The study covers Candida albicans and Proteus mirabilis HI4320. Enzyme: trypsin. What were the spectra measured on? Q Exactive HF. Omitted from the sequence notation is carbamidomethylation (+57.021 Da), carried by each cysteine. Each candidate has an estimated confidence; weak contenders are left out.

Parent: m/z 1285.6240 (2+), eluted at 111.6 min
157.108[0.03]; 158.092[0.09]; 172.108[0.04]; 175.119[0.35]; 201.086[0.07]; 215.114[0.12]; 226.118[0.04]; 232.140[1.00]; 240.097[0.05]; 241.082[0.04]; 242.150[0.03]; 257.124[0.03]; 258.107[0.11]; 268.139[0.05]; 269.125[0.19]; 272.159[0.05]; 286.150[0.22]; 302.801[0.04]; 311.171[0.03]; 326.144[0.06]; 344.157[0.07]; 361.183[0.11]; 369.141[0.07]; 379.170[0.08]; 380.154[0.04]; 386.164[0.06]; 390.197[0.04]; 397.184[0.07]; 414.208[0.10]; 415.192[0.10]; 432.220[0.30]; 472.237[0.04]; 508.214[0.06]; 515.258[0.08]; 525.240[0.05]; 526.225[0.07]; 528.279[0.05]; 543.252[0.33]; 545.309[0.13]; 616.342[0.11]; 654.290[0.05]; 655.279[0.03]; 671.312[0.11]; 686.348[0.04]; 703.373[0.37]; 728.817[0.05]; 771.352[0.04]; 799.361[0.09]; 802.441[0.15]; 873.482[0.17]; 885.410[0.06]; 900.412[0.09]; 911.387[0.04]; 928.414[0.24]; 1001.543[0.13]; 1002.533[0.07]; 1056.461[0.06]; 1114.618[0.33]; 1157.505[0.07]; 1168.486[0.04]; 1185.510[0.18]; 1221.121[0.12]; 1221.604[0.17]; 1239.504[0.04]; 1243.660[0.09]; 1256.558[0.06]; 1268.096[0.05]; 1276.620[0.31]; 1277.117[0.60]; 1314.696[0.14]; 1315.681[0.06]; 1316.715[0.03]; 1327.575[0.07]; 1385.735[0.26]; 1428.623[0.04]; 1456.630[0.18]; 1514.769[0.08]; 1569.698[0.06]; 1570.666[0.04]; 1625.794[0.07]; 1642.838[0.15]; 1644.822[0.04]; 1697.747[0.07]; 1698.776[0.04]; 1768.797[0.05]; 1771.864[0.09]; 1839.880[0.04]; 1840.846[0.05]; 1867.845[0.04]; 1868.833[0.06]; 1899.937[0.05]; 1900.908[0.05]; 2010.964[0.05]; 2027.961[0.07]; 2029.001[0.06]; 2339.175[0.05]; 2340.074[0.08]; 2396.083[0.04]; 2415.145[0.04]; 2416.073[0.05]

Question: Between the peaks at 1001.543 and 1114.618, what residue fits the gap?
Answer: A difference of 113.075 is observed; it matches leucine or isoleucine (L/I), residue mass 113.084.

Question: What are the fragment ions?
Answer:
m/z 175.119: y1
m/z 232.140: y2
m/z 361.183: y3
m/z 432.220: y4
m/z 545.309: y5
m/z 616.342: y6
m/z 703.373: y7
m/z 802.441: y8
m/z 873.482: y9
m/z 1001.543: y10
m/z 1114.618: y11
m/z 1243.660: y12
m/z 1314.696: y13
m/z 1385.735: y14
m/z 1514.769: y15
m/z 1642.838: y16
m/z 1771.864: y17
m/z 1899.937: y18
m/z 2027.961: y19
m/z 1221.121: y22++
m/z 286.150: b2
m/z 414.208: b3
m/z 543.252: b4
m/z 671.312: b5
m/z 799.361: b6
m/z 928.414: b7
m/z 1056.461: b8
m/z 1185.510: b9
m/z 1256.558: b10
m/z 1327.575: b11
m/z 1456.630: b12
m/z 728.817: b12++
m/z 1569.698: b13
m/z 1697.747: b14
m/z 1768.797: b15
m/z 1867.845: b16
m/z 157.108: y1-H2O
m/z 158.092: y1-NH3
m/z 215.114: y2-NH3
m/z 344.157: y3-NH3
m/z 415.192: y4-NH3
m/z 528.279: y5-NH3
m/z 686.348: y7-NH3
m/z 1625.794: y16-NH3
m/z 2010.964: y19-NH3
m/z 268.139: b2-H2O
m/z 269.125: b2-NH3
m/z 397.184: b3-NH3
m/z 525.240: b4-H2O
m/z 526.225: b4-NH3
m/z 654.290: b5-NH3
m/z 911.387: b7-NH3
m/z 1168.486: b9-NH3
m/z 1239.504: b10-NH3
m/z 515.258: a4
m/z 900.412: a7
m/z 1428.623: a12
m/z 1839.880: a16
m/z 1276.620: prec-H2O++
m/z 1277.117: prec-NH3++
m/z 201.086: internal EA
m/z 240.097: internal QE-H2O
m/z 242.150: internal LQ
m/z 257.124: internal QQ
m/z 258.107: internal QE
m/z 272.159: internal SAI
m/z 386.164: internal QEQ
m/z 1868.833: b16 13C

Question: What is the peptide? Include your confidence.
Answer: ERQEQQEQEAAELQAVSAIAEGR
Confidence: secure, 99%

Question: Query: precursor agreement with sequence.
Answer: The error is -1.3 ppm relative to the theoretical m/z of 1285.6257.

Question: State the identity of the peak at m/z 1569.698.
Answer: The peak at m/z 1569.698 is assigned to b13, which represents the first 13 residues (ERQEQQEQEAAEL), charge 1+.

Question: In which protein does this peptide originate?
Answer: DNA-directed RNA polymerase subunit omega (rpoZ, B4EZA3, Proteus mirabilis), residues 68 to 90.

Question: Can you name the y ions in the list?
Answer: y1, y2, y3, y4, y5, y6, y7, y8, y9, y10, y11, y12, y13, y14, y15, y16, y17, y18, y19 and y22.